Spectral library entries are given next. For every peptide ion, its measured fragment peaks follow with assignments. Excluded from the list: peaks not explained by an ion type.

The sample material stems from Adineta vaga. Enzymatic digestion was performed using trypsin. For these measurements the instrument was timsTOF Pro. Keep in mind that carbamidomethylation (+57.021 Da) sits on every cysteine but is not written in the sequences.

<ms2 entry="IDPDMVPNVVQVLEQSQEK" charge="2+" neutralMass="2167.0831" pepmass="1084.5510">
<MZ>671.307 970.992 572.239 970.492 1497.791 748.350 749.402 443.198 643.311 861.430 619.308 344.130 1187.627 459.158 960.504 1080.538 637.364 491.246 1076.035 544.241 1208.604 441.195 864.447</MZ>
<abundance>100 27 20 18 15 14 13 10 9 8 7 7 6 5 5 4 4 3 3 3 3 2 2</abundance>
<assignment>"b6" "y17++ isotope" "b5" "y17++" "y13" "y6" "y13++" "internal PDMV" "a6" "y7" "y5" "internal PDM" "y10" "internal DPDM" "y8" "b10" "internal PNVVQV" "y4" "precursor-NH3++" "a5" "b11" "b4" "y15++"</assignment>
</ms2>
Posterior probability: 0.99

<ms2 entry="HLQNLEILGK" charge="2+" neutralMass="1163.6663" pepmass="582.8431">
<MZ>735.378 848.461 606.335 914.527 493.252 317.218 361.199 1027.614 897.509 961.544 223.156 251.151 820.468 717.366 786.474 707.383 718.353 573.835 379.210 485.233 430.301 559.348 578.342 469.280 470.265 356.191 243.132 933.554 830.446 357.178 368.195 896.520 769.446 204.136</MZ>
<abundance>100 59 33 31 21 19 17 16 15 14 13 12 10 9 9 9 9 9 8 7 7 7 7 7 7 6 6 6 5 5 4 4 4 4</abundance>
<assignment>"b6" "b7" "b5" "y8" "b4" "y3" "b3-H2O" "y9" "y8-NH3" "b8" "a2" "b2" "a7" "b6-H2O" "y7" "a6" "b6-NH3" "precursor-H2O++" "b3" "internal QNLE" "y4" "y5" "a5" "internal LQNL" "internal NLEI" "internal LQN" "internal LE" "a8" "b7-H2O" "internal NLE" "b6++" "y8-H2O" "y7-NH3" "y2"</assignment>
</ms2>
Posterior probability: 0.99